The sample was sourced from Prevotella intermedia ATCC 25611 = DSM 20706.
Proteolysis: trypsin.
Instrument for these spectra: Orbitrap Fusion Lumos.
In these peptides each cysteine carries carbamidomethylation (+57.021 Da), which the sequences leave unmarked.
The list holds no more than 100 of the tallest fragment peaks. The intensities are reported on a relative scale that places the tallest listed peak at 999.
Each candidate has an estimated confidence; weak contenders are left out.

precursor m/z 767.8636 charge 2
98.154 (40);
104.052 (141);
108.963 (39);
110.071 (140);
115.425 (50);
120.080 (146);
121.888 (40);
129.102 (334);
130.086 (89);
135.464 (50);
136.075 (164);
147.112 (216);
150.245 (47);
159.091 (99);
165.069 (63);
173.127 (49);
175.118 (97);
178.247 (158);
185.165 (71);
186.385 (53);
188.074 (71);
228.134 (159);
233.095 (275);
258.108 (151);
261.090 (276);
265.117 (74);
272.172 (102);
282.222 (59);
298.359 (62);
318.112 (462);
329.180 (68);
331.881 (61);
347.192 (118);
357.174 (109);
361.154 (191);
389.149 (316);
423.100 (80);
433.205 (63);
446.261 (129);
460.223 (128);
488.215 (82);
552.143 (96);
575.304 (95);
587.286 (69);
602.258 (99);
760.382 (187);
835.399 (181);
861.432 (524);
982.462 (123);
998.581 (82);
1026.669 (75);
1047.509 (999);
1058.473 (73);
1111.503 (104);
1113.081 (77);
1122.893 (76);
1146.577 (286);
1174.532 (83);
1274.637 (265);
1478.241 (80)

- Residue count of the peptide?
  Length: 14 residues.

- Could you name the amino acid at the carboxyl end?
  Lysine (K).

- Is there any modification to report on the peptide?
  No, none to report.

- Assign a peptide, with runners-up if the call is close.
  MEGAVWTNAEVAEK
Match confidence: near certain

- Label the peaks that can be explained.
  104.052  Imm-M
129.102  y1-H2O
130.086  y1-NH3
147.112  y1
159.091  Imm-W
228.134  int. GAV
233.095  a2
258.108  int. EGA
261.090  b2
318.112  b3
329.180  y3-H2O
347.192  y3
357.174  int. EGAV
361.154  a4
389.149  b4
446.261  y4
460.223  a5
488.215  b5
575.304  y5
760.382  y7
861.432  y8
1047.509  y9
1146.577  y10
1274.637  y12
Apparently also in the isolation window: M(+15.99)CDEFSAGNDLMK (2+, m/z 767.30): b3 423.100, b4 552.143, y8 835.399, y9 982.462, y10 1111.503